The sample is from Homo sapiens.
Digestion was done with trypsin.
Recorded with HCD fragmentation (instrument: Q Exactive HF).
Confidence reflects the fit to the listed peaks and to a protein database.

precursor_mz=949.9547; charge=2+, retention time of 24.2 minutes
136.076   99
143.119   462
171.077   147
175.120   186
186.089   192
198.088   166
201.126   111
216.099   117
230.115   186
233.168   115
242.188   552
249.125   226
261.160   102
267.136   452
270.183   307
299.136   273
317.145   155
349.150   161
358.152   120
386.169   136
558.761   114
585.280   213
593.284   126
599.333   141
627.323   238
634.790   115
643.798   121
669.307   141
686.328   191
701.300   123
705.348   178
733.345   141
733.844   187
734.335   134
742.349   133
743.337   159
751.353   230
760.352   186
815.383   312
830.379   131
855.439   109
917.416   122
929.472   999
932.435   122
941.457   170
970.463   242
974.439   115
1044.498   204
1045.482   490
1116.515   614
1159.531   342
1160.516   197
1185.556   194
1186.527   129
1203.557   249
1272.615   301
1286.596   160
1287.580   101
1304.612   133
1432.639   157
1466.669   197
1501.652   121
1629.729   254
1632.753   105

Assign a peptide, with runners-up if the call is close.
  GQYVHTGSSGAASTQSLFT | very high, 99%

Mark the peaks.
{"136.076": "immonium Y", "186.089": "b2", "198.088": "int. SGA-H2O", "216.099": "int. SGA", "230.115": "int. AAS", "249.125": "y2-H2O", "267.136": "y2", "299.136": "int. STQ-H2O", "317.145": "int. STQ", "349.150": "b3", "558.761": "b12^2+", "585.280": "b5", "643.798": "b14-H2O^2+", "669.307": "b6-NH3", "686.328": "b6", "743.337": "b7", "751.353": "b16-H2O^2+", "760.352": "b16^2+", "830.379": "b8", "917.416": "b9", "941.457": "p-NH3^2+", "974.439": "b10", "1045.482": "b11", "1116.515": "b12", "1185.556": "b13-H2O", "1186.527": "b13-NH3", "1203.557": "b13", "1286.596": "b14-H2O", "1287.580": "b14-NH3", "1304.612": "b14", "1432.639": "b15", "1501.652": "b16-H2O", "1632.753": "b17"}

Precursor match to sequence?
With a calculated m/z of 949.9476, the error comes to +7.5 ppm.

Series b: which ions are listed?
b2, b3, b5, b6, b7, b8, b9, b10, b11, b12, b13, b14, b15, b16 and b17.

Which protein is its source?
Fructose-bisphosphate aldolase B (ALDOB, P05062), residues 341 to 359.

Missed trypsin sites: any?
None.